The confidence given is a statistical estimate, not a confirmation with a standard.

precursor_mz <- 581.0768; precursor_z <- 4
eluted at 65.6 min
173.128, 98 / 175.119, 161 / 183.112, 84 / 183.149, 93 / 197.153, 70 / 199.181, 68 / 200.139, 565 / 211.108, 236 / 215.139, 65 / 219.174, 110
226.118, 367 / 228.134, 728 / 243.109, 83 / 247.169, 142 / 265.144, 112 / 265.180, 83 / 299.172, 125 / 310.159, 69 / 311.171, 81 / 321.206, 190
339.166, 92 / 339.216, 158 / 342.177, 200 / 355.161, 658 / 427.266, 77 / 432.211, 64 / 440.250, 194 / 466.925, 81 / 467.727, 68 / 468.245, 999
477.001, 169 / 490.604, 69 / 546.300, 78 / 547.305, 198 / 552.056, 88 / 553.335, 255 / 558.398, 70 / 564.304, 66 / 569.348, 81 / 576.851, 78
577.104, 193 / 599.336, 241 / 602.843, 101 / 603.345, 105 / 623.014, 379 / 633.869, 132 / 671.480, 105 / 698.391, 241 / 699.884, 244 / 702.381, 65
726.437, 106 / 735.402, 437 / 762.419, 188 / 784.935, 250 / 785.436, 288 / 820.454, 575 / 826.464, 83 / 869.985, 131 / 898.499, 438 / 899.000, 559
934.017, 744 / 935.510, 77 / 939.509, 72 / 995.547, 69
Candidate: VQNIAGVAVAH[Carbamidomethyl]INGFISELRR, strong, 90%
Formula: C102H169N33O29
Monoisotopic mass: 2320.2764 Da
Explained intensity: 54%
Bond coverage: 12 of 20
Observed mass: 2320.278 Da
Fragment ions:
- 175.12: y(1)
- 546.30: y(9)(2+)
- 602.84: y(10)(2+)
- 699.88: y(11)(2+)
- 466.93: y(11)(3+)
- 735.40: y(12)(2+)
- 490.60: y(12)(3+)
- 784.94: y(13)(2+)
- 820.45: y(14)(2+)
- 547.31: y(14)(3+)
- 869.99: y(15)(2+)
- 898.50: y(16)(2+)
- 599.34: y(16)(3+)
- 934.02: y(17)(2+)
- 623.01: y(17)(3+)
- 228.13: b(2)
- 342.18: b(3)
- 211.11: b(2)-17
- 200.14: a(2)
- 243.11: internal QN
- 299.17: internal NIA
- 603.35: y(10)(2+)+i
- 785.44: y(13)(2+)+i
- 899.00: y(16)(2+)+i

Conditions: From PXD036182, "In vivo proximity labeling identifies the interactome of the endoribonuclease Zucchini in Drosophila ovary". Material from Drosophila melanogaster was analysed. TurboID proximity labeling in Drosophila ovaries was used to map the proximal proteome of the piRNA biogenesis endoribonuclease Zucchini (Zuc). Biotinylated peptides from ovaries expressing Zuc-TurboID were compared with a control TurboID construct, here a nuclear export signal (NES) TurboID. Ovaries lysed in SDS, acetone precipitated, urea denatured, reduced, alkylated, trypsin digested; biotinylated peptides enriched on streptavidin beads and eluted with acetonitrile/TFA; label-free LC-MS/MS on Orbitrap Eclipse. Sample conditions: material: ovary; genotype: transgenic Zucchini-TurboID; treatment: bait: Zucchini-TurboID; extract: streptavidin-enriched biotinylated peptides. The digest was prepared with trypsin. The fragmentation method was HCD, and the measurements were made on Orbitrap Eclipse.